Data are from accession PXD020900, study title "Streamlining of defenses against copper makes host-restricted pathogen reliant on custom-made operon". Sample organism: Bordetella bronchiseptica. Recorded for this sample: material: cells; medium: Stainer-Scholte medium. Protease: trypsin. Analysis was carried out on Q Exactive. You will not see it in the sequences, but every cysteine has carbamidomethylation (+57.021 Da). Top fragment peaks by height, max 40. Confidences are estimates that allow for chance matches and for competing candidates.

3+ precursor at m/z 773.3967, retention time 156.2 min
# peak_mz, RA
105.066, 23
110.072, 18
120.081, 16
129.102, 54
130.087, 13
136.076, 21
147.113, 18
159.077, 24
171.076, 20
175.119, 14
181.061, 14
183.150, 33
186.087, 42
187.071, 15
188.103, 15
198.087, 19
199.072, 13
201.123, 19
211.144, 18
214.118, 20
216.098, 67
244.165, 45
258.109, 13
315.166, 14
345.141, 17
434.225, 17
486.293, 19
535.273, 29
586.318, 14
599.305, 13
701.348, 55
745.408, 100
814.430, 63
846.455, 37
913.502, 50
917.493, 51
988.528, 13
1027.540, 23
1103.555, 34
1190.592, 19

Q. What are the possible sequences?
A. KADGTLDIVNTSN[Deamidated]AATPLTTADK
Probability: 99%
Other candidates: none

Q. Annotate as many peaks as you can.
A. 147.113: y1; 434.225: y4; 535.273: y5; 745.408: y7; 846.455: y8; 917.493: y9; 988.528: y10; 1103.555: y11; 1190.592: y12; 315.166: b3; 586.318: b6; 701.348: b7; 814.430: b8; 913.502: b9; 1027.540: b10; 129.102: y1-H2O; 130.087: y1-NH3; 599.305: b12-H2O++; 159.077: int. GT; 183.150: int. PL-CO; 187.071: int. AD; 188.103: int. NT-CO; 198.087: int. NT-H2O; 211.144: int. PL; 214.118: int. VN; 216.098: int. NT; 258.109: int. N[Deamidated]AA; 345.141: int. ADGT